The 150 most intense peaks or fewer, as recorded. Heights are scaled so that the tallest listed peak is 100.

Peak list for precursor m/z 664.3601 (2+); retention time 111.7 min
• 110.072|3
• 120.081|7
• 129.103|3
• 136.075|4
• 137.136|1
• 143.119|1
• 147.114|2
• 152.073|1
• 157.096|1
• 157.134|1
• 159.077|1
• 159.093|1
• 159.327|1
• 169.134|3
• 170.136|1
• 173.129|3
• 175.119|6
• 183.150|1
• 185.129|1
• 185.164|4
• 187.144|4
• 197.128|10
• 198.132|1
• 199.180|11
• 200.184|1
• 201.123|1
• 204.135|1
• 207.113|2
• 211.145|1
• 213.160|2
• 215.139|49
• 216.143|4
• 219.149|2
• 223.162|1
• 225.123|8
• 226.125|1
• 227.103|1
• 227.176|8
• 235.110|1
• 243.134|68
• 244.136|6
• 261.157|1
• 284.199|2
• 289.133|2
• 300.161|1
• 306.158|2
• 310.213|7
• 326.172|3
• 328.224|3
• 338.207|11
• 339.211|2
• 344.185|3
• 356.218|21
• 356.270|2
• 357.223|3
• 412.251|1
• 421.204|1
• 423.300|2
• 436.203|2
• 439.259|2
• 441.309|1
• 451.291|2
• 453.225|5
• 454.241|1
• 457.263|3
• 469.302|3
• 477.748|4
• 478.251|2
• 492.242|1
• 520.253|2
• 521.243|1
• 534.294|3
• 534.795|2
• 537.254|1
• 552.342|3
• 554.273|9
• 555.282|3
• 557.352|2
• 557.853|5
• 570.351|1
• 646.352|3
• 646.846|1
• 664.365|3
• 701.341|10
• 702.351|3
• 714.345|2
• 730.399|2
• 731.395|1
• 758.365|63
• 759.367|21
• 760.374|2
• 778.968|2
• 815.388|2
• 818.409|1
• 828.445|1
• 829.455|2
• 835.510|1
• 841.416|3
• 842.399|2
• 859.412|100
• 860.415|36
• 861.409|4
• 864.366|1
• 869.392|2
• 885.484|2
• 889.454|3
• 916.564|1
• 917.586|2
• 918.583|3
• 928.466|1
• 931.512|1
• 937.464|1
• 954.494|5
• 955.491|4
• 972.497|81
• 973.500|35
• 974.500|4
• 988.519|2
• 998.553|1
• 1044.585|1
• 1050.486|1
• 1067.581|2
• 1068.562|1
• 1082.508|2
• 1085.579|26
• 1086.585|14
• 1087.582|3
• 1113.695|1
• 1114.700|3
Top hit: ELILTGFTFMR [99%]
PTMs: none
Theoretical neutral mass: 1326.7006 Da
Precursor error: +3.8 ppm
Share of listed intensity explained: 81%
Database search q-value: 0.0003
From protein: Sulfotransferase 2A2 (Sult2a2, P50235)
Position in protein: 237-247
Organism: Rattus norvegicus
Precursor neutral mass: 1326.706 Da
Fragment assignments: 175.119: y1, 306.158: y2, 453.225: y3, 554.273: y4, 701.341: y5, 758.365: y6, 859.412: y7, 972.497: y8, 1085.579: y9, 243.134: b2, 356.218: b3, 469.302: b4, 570.351: b5, 289.133: y2-NH3, 436.203: y3-NH3, 537.254: y4-NH3, 421.204: y7-H2O(2+), 954.494: y8-H2O, 477.748: y8-H2O(2+), 1068.562: y9-NH3, 534.294: y9-H2O(2+), 225.123: b2-H2O, 338.207: b3-H2O, 451.291: b4-H2O, 552.342: b5-H2O, 215.139: a2, 328.224: a3, 441.309: a4, 159.077: internal TG, 199.180: internal LI-CO, 227.176: internal LI, 120.081: F immonium, 200.184: internal LI-CO+i, 216.143: a2+i, 226.125: b2-H2O+i, 244.136: b2+i, 339.211: b3-H2O+i, 357.223: b3+i, 478.251: y8-H2O(2+)+i, 534.795: y9-H2O(2+)+i, 555.282: y4+i, 702.351: y5+i, 759.367: y6+i, 760.374: y6+2i, 860.415: y7+i, 955.491: y8-H2O+i, 973.500: y8+i, 974.500: y8+2i, 1086.585: y9+i, 1087.582: y9+2i

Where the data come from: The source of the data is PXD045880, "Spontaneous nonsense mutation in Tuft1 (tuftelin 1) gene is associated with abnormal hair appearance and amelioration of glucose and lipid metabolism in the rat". Organism(s): Rattus norvegicus. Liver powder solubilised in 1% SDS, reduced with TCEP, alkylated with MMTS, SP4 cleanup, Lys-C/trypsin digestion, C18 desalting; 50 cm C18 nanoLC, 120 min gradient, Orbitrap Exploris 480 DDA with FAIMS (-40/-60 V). Sample details: strain: BXH6 recombinant inbred; material: liver; genotype: Tuft1 nonsense mutant. Proteins were digested with trypsin. MS2 spectra: HCD, acquired on Orbitrap Exploris 480.